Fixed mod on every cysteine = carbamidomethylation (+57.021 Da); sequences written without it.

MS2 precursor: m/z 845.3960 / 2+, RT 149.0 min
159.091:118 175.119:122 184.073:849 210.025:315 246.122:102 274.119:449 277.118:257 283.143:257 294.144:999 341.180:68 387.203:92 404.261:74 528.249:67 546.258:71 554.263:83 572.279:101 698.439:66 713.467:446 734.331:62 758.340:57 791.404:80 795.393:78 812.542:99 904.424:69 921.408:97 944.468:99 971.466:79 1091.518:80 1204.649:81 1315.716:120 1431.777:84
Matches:
  SWLNAADYVAAAYFQ, 99%
PTMs: none
Calculated monoisotopic mass: 1688.7835 Da
Intensity explained: 45%
Bonds covered: 8 of 14
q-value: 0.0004
Organism: Salmo salar
Measured neutral mass: 1688.777 Da
Specificity: one end was not made by the enzyme
Fragment assignments: 159.091: Imm-W, 246.122: a2, 274.119: b2, 277.118: y2-NH3, 294.144: y2, 387.203: b3, 528.249: y4, 554.263: b5-H2O, 572.279: b5, 758.340: b7, 921.408: b8, 1091.518: b10

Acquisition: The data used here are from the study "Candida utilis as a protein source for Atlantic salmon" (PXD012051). Species sampled: Salmo salar. Conditions of this sample: material: blood plasma. The digestion used trypsin. Run on Q Exactive.